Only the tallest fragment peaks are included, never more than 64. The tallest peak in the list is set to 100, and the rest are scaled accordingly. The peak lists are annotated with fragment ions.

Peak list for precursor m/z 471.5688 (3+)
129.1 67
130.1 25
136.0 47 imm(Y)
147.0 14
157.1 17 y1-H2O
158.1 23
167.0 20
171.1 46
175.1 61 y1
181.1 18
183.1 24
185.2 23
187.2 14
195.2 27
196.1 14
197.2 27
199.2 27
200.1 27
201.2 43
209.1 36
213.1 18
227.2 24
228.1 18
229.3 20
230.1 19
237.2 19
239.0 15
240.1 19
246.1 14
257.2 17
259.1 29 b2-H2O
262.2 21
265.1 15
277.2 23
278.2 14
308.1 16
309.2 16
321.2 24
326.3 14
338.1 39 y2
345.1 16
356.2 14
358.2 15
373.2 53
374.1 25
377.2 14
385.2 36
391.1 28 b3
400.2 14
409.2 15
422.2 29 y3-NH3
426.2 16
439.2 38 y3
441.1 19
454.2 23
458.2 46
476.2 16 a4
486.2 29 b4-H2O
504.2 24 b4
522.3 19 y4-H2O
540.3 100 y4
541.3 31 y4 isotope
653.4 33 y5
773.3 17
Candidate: EM(+15.99)NIQQLTTYR
Assignment confidence: 99%
Also possible: none in contention
PTMs: oxidation on M2
Chemical formula: C59H97N17O21S
Error: +5.7 ppm
Bonds covered: 7 of 10
Precursor neutral mass: 1411.685 Da
Order not shown by the fragments: E1-N3

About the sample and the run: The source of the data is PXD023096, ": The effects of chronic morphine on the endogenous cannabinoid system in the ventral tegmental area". This sample is of Rattus norvegicus origin. Conditions of this sample: strain: Sprague Dawley; material: ventral tegmental area tissue; extract: RIPA lysate, SDS-PAGE in-gel trypsin digest. Measured on Orbitrap Fusion Lumos. Fragment tolerance: 0.5 m/z.